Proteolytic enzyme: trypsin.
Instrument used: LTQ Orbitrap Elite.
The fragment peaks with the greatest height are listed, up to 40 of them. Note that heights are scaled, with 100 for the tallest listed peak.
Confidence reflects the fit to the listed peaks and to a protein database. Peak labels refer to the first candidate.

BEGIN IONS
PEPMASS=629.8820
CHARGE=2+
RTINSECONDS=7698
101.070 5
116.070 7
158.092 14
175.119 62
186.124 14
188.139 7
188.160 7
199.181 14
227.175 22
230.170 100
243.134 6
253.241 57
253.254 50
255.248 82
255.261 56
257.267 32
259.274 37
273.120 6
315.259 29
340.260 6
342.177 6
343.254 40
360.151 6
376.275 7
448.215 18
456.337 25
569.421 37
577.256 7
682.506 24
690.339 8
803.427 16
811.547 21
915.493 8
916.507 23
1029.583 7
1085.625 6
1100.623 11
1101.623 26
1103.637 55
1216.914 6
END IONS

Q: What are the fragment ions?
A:
175.12  y(1)+ +R
448.22  y(4)+ +ASD
577.26  y(5)+ +E
690.34  y(6)+ +L
803.43  y(7)+ +L
916.51  y(8)+ +I
343.25  b(1)+ +[TMT6plex]-I
456.34  b(2)+ +I
569.42  b(3)+ +L
682.51  b(4)+ +L
811.55  b(5)+ +E
158.09  y(1)-NH3+
273.12  y(2)-NH3+
360.15  y(3)-NH3+
315.26  a(1)+
340.26  internal-ILL
230.17  intact tag

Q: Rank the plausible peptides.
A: [TMT6plex]-IILLEASDR
Assignment confidence: very strong

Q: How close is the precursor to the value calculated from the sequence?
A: Since the calculated m/z is 629.8820, the error works out to -0.1 ppm.

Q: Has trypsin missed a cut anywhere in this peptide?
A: Zero.

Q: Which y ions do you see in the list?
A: y1, y4, y5, y6, y7 and y8.